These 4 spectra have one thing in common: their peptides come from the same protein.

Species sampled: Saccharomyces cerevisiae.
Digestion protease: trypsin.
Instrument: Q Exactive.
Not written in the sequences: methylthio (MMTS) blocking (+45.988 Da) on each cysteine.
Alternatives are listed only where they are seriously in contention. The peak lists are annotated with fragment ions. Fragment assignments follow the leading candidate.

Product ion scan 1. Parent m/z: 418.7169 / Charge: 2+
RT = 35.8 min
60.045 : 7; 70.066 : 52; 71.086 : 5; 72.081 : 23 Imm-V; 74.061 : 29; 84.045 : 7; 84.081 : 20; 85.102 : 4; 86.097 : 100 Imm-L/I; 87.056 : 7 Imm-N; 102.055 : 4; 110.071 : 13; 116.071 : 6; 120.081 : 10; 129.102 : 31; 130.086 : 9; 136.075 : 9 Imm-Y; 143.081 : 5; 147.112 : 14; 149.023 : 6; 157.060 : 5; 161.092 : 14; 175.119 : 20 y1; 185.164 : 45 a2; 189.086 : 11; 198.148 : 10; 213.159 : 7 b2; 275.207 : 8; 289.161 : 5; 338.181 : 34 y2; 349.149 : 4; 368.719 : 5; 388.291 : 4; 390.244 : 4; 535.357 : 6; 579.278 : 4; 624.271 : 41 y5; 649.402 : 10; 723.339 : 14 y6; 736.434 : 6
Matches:
1. IVGNDYR (prob. 90%)

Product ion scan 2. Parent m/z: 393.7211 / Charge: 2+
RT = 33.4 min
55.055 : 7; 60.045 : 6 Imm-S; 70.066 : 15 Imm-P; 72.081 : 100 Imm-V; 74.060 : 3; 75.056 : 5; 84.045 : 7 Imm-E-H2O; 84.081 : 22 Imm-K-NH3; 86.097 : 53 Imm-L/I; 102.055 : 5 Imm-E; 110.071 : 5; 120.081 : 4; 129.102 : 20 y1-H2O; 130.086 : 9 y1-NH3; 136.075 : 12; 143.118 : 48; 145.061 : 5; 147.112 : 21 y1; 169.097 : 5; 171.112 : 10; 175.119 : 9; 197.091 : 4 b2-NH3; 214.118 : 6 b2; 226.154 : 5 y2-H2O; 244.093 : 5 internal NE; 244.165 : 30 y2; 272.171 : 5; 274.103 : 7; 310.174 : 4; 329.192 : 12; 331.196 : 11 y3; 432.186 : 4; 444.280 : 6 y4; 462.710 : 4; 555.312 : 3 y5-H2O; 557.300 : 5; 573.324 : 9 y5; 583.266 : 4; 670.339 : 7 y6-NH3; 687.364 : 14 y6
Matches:
1. VNELSPK (prob. 99%)

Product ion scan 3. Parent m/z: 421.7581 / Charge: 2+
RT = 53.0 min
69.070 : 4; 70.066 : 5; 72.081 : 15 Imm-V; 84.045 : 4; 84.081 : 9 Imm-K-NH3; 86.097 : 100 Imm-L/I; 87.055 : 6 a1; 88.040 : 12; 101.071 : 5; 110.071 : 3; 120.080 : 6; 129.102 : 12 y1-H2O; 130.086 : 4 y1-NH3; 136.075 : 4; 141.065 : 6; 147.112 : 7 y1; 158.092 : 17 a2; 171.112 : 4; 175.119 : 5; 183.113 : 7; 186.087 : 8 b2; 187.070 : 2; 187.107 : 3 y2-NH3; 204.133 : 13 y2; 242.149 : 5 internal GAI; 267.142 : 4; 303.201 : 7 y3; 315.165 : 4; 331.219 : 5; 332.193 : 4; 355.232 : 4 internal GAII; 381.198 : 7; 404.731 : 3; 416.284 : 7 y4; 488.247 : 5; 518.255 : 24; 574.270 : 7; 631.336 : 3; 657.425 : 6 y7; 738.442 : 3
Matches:
1. NAGAIIVGK (prob. 99%)

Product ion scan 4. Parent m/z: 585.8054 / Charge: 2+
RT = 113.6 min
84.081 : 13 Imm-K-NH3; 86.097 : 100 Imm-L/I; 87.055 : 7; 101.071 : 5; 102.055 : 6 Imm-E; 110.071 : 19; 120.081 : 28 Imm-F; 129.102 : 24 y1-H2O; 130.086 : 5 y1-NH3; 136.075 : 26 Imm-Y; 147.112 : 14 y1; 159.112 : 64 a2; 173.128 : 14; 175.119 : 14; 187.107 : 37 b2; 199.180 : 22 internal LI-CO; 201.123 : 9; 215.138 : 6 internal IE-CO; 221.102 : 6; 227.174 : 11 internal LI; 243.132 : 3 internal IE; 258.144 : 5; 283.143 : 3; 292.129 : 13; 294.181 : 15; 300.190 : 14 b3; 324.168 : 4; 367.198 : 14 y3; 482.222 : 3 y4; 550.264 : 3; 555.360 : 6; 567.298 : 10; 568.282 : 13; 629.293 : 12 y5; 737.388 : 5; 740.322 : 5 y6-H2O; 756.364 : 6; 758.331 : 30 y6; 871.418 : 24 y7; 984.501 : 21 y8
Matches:
1. SVLIEFDGYK (prob. 99%)

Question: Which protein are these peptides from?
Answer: Urea amidolyase (DUR1,2, P32528).